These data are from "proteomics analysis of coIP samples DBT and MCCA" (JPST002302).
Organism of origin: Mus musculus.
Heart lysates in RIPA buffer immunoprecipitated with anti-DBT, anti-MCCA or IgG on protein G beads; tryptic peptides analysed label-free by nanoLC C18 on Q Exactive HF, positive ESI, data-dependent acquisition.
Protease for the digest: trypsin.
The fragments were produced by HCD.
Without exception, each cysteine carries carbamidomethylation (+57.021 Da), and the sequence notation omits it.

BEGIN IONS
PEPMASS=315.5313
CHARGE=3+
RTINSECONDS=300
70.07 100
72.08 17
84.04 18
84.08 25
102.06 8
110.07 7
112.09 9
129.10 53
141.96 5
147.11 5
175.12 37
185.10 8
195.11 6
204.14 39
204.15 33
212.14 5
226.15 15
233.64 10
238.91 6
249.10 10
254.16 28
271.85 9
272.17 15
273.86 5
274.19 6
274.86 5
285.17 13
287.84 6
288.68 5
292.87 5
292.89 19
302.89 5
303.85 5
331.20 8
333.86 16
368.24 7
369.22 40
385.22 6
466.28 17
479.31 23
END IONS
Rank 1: PRPKPPPR (high)
Molecular formula: C43H73N15O9 | Calculated monoisotopic mass: 943.5716 Da | Precursor mass error: +0.5 ppm | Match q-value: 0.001
Peak assignments: 70.07: immonium P | 84.08: immonium K-NH3 | 112.09: immonium R-NH3 | 175.12: y1 | 195.11: internal PP | 226.15: internal PK | 233.64: y4 2+ | 254.16: b2 | 272.17: y2 | 288.68: b5 2+ | 369.22: y3 | 466.28: y4 | 479.31: b4